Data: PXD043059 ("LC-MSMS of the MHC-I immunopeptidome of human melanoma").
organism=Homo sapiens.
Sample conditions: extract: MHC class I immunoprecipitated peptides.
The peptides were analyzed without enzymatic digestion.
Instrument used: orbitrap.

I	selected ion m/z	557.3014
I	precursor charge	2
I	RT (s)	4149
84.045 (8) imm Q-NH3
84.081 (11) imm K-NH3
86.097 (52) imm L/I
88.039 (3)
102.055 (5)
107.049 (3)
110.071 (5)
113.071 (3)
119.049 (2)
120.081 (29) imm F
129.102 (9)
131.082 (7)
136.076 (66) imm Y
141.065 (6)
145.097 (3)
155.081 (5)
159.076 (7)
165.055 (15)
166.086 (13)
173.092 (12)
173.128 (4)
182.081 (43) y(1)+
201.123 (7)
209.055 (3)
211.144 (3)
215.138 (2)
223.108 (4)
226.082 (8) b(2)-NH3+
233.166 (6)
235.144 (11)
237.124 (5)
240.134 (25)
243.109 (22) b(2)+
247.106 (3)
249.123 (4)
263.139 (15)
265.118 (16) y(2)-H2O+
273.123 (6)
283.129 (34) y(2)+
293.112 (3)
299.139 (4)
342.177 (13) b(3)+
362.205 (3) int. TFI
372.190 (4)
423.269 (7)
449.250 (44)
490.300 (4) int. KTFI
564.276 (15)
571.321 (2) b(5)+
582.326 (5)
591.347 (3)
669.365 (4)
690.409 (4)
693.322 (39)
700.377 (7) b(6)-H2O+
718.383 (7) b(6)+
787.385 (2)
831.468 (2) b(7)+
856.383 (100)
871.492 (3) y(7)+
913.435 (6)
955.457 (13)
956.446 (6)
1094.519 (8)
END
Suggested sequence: NQVKTFITY
Match confidence: almost certain, 99%
Mods: none
Formula: C52H80N12O15
Mass error: +1.5 ppm
Explained intensity: 42%
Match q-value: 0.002
From protein: VPS10 domain-containing receptor SorCS1 (SORCS1, Q8WY21)
Position in protein: 487-495
Organism: Homo sapiens
Neutral mass: 1112.588 Da